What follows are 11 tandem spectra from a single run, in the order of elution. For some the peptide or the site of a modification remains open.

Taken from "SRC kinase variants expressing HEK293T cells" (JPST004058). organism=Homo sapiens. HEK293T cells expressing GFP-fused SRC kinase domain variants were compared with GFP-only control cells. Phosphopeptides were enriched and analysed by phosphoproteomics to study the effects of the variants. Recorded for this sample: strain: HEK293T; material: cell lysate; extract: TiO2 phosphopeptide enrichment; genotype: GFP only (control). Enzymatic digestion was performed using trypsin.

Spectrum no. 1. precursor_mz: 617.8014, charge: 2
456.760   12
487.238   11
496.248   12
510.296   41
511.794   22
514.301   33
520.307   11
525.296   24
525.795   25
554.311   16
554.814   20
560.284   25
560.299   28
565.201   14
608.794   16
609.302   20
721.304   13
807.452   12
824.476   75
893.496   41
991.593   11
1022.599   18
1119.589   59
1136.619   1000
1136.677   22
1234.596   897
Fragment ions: 514.30 y4 | 824.48 y7 +PGR | 496.25 y8^2 +S(ph) | 560.28 y9^2 +K | 565.20 b5 | 721.30 b6 +R | 807.45 y7-NH3 | 893.50 y8-H3PO4 | 487.24 y8-H2O^2 | 608.79 p-H2O^2 | 1234.60 p
Leading candidate: DKS(ph)PGRPLER
Estimated confidence: 0.90
Modified residues: phosphorylation on S3
Taxon: Homo sapiens
Order taken from the database: P4-G5, P7-R10

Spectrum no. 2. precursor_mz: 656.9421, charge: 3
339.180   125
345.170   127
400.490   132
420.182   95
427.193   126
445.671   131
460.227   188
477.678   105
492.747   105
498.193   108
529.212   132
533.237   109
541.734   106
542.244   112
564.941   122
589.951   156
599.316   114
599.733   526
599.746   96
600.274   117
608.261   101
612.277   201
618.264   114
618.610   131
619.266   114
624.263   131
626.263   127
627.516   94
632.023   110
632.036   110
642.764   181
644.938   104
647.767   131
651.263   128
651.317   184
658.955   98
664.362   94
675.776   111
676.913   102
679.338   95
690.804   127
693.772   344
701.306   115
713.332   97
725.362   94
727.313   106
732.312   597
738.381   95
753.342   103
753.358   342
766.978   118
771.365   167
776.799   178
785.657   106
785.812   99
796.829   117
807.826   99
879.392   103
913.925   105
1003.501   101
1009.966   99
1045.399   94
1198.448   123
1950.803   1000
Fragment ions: 498.19 y4 | 732.31 y6 +PH | 1198.45 y10 | 599.73 y10^2 | 693.77 y12^2 +ST | 771.37 b8 | 753.36 b8-H2O | 727.31 b14-H2O^2 | 651.26 p-NH3^3
Leading candidate: QPASAQSTPSTT(ph)PHSS(ph)PK
Estimated confidence: 0.30
Not ruled out: QPASAQSTPSTT(ph)PHS(ph)SPK, 0.10; QPASAQSTPST(ph)TPHSS(ph)PK, 0.05; QPASAQSTPS(ph)TTPHSS(ph)PK, 0.05; anything else, 0.50

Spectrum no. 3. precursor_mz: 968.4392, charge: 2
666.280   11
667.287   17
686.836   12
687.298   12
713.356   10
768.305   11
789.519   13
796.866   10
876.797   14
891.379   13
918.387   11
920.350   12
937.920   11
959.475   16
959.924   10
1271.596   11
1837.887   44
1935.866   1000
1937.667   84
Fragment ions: 666.28 y6 | 687.30 b7 | 959.92 p-NH3^2 | 1935.87 p
Leading candidate: VGEQDSAPTQEKPTS(ph)PGK
Estimated confidence: 0.50
Not ruled out: VGEQDSAPTQEKPT(ph)SPGK, 0.05; anything else, 0.45

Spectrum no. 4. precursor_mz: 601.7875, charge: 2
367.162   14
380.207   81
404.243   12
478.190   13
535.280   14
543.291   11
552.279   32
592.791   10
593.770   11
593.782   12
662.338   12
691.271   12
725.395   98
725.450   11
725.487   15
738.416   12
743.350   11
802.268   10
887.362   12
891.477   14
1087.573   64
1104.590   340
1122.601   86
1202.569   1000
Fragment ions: 725.40 y7 | 478.19 b4 | 891.48 y9-H3PO4 | 380.21 b4-H3PO4 | 592.79 p-H2O^2 | 1202.57 p
Leading candidate: RGPS(ph)PPASPTR
Estimated confidence: 0.60
Not ruled out: anything else, 0.40

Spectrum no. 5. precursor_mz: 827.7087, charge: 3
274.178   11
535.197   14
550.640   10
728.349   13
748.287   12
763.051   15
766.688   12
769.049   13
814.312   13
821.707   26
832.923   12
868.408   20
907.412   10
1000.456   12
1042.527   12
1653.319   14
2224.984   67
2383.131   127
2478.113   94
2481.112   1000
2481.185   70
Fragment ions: 1000.46 b9 | 821.71 p-H2O^3 | 2481.11 p
Leading candidate: S(ph)PAPVQSPRPQSQPPHSSPS(ph)PR
Estimated confidence: 0.20
Not ruled out: S(ph)PAPVQSPRPQSQPPHSS(ph)PSPR, 0.20; S(ph)PAPVQSPRPQSQPPHS(ph)SPSPR, 0.05; anything else, 0.55

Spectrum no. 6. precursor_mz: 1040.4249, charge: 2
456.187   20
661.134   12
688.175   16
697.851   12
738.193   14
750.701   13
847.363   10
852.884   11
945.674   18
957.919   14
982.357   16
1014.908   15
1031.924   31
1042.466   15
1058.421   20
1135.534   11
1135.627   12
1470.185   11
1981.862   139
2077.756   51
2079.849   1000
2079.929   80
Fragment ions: 1135.53 y9 | 456.19 b4-H3PO4 | 847.36 b7-H3PO4 | 1031.92 p-NH3^2 | 2079.85 p
Leading candidate: S(ph)RDDLYDQDDSRDFPR
Estimated confidence: 0.55
Not ruled out: anything else, 0.45

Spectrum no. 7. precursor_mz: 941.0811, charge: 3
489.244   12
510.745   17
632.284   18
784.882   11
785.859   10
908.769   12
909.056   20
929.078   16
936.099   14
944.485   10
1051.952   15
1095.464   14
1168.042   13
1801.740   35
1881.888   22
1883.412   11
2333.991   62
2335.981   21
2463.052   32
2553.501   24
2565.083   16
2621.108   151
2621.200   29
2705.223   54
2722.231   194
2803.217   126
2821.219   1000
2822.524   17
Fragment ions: 1801.74 y16 | 1051.95 y19^2 +STL | 1095.46 y20^2 +S | 2333.99 y22 +GS | 2463.05 y23 +E | 2621.11 y25 +GT | 632.28 b7 | 2821.22 p
Leading candidate: VTGTEGSSSTLVDYTS(ph)TSSTGGS(ph)PVRK
Estimated confidence: 0.10
Not ruled out: VTGTEGSSSTLVDYTSTSS(ph)TGGS(ph)PVRK, 0.10; VTGTEGSSSTLVDYTSTS(ph)STGGS(ph)PVRK, 0.10; anything else, 0.70

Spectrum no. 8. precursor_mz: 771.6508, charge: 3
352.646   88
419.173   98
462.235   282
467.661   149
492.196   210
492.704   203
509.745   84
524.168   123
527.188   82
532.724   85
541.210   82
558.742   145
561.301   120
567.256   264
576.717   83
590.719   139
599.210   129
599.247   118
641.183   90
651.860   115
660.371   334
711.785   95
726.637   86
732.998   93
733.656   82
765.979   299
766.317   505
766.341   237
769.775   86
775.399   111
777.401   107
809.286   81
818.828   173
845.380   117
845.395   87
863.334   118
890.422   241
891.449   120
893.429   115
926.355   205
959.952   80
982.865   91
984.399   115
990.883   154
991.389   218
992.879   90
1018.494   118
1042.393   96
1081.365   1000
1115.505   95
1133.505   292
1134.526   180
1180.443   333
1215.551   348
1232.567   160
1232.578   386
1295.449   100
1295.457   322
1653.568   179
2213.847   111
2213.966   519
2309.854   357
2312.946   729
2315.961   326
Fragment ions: 462.24 y3 +EWK | 561.30 y4 +V | 660.37 y5 +V | 775.40 y6 +D | 890.42 y7 +D | 1018.49 y8 +Q | 509.75 y8^2 | 1133.51 y9 +D | 567.26 y9^2 | 1232.58 y10 +V | 1081.37 b9 | 1180.44 b10 +V | 590.72 b10^2 | 1295.46 b11 +D | 769.78 b13^2 +QD | 1653.57 b14 +D | 926.36 b16^2 +VV | 990.88 b17^2 +E | 1115.51 y9-H2O | 558.74 y9-NH3^2 | 1215.55 y10-NH3 | 467.66 b8-H2O^2 | 492.20 b9-H3PO4^2 | 599.25 b11-H3PO4^2 | 765.98 p-NH3^3 | 2312.95 p | 766.32 p-NH3^3 M+1 | 991.39 b17^2 M+1
Leading candidate: LM(ox)HNAS(ph)DSEVDQDDVVEWK
Estimated confidence: 0.85
Not ruled out: LM(ox)HNASDS(ph)EVDQDDVVEWK, 0.10
Modified residues: oxidation on M2 and phosphorylation on S6
Taxon: Homo sapiens
Order taken from the database: L1-E9, W18-K19

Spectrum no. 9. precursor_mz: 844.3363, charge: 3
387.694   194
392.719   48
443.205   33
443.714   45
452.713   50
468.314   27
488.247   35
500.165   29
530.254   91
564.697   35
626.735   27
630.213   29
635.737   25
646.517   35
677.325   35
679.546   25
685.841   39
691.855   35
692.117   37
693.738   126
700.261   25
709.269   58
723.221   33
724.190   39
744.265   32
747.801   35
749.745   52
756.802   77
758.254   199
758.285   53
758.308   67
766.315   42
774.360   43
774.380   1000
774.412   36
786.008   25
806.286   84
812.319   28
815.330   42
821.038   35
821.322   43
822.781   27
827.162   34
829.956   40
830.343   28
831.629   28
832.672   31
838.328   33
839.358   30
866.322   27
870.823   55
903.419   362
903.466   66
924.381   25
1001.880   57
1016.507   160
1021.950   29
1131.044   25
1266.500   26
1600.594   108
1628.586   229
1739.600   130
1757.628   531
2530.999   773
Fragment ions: 530.25 y4 | 677.33 y5 +F | 774.38 y6 +P | 387.69 y6^2 | 903.42 y7 +E | 1016.51 y8 +I | 500.17 b8^2 | 564.70 b9^2 +E | 693.74 b11^2 +EE | 758.25 b12^2 +E | 1628.59 b13 +I | 1757.63 b14 +E | 443.21 y7-H2O^2 | 709.27 b12-H3PO4^2 | 749.75 b12-NH3^2 | 806.29 b13-NH3^2 | 1739.60 b14-H2O | 1600.59 a13 | 838.33 p-H2O^3 | 2531.00 p
Leading candidate: EKEDNS(ph)SEEEEEIEPFPEER
Estimated confidence: 0.50
Not ruled out: EKEDNSS(ph)EEEEEIEPFPEER, 0.40
Taxon: Homo sapiens

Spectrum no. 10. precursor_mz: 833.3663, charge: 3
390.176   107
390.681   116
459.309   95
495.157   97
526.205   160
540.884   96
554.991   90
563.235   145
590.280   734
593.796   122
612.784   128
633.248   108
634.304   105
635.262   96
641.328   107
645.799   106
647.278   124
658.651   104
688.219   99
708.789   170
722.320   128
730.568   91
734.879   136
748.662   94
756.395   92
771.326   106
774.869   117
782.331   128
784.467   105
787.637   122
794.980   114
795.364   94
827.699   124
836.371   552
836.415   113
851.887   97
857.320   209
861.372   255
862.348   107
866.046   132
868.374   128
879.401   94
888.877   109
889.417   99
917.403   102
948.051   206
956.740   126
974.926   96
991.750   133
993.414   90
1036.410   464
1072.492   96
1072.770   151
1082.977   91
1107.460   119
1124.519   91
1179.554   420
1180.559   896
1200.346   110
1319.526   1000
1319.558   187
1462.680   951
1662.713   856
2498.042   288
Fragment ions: 526.21 y4 | 722.32 y6 +PV | 390.18 y7^2 +G | 836.37 y8 +G | 1179.55 y11 +PFV | 590.28 y11^2 | 1462.68 y14 +PGE | 563.24 b5 | 862.35 b8 +PSD | 1036.41 b10 +SS | 1319.53 b13 +PGE | 708.79 b14^2 +P | 782.33 b15^2 +F | 1662.71 b16 +V | 888.88 b18^2 +GG | 645.80 y12-H2O^2 | 827.70 p-NH3^3
Leading candidate: RAS(ph)PAPSDSSPGEPFVGGPVSS(ph)PR
Estimated confidence: 0.60
Not ruled out: RAS(ph)PAPSDSSPGEPFVGGPVS(ph)SPR, 0.25; anything else, 0.15
Taxon: Homo sapiens

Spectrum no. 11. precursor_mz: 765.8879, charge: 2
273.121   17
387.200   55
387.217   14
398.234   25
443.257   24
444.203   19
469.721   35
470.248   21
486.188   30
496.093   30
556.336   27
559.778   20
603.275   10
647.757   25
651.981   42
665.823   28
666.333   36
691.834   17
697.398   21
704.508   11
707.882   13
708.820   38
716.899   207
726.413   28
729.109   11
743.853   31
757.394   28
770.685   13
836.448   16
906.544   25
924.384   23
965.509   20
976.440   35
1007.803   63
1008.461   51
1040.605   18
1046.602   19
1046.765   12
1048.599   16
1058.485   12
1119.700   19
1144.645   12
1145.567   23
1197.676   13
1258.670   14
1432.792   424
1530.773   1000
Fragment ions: 387.20 y3 +PDR | 665.82 y11^2 | 556.34 b5 | 906.54 b8 +PPR | 273.12 y2-NH3 | 1046.60 b10-H3PO4 | 1258.67 b12-H3PO4 | 716.90 p-H3PO4^2 | 1530.77 p
Leading candidate: SLLLEPPRGT(ph)PDR
Estimated confidence: 0.90
Modified residues: phosphorylation on T10
Taxon: Homo sapiens
Order taken from the database: S1-L2, L3-E5, P6-R8, G9-T10, P11-R13